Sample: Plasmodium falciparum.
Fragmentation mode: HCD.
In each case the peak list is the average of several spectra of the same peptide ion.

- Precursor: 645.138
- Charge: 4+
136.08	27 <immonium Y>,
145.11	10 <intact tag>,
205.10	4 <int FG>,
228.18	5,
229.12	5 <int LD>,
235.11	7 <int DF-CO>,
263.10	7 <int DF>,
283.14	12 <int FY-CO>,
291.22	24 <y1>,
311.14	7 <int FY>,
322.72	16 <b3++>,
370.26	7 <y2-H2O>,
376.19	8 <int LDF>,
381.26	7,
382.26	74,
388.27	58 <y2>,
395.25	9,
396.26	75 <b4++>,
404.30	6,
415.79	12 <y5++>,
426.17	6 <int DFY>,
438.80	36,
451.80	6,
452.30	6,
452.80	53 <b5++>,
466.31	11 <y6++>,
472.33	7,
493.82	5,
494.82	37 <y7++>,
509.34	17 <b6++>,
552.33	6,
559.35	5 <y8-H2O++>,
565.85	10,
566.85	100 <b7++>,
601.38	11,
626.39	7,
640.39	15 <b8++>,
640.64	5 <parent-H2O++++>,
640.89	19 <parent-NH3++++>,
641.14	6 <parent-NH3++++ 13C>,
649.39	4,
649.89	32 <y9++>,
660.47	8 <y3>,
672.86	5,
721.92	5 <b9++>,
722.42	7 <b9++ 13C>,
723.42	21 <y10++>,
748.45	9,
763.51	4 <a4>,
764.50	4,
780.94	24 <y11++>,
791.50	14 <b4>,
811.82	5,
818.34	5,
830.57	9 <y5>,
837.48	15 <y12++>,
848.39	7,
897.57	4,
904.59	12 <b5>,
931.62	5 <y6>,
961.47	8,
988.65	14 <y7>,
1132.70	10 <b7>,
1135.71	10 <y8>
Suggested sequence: [+144.1021]-IK[+144.1021]NFLLDFYFGTGLK[+144.1021]PK[+144.1021]
Confidence in the match: 0.99
Molecular formula: C115[13C]12H197N25[15N]4O27
Species: Plasmodium falciparum
Order not fixed by the main ion series: I1-N3, G13-L14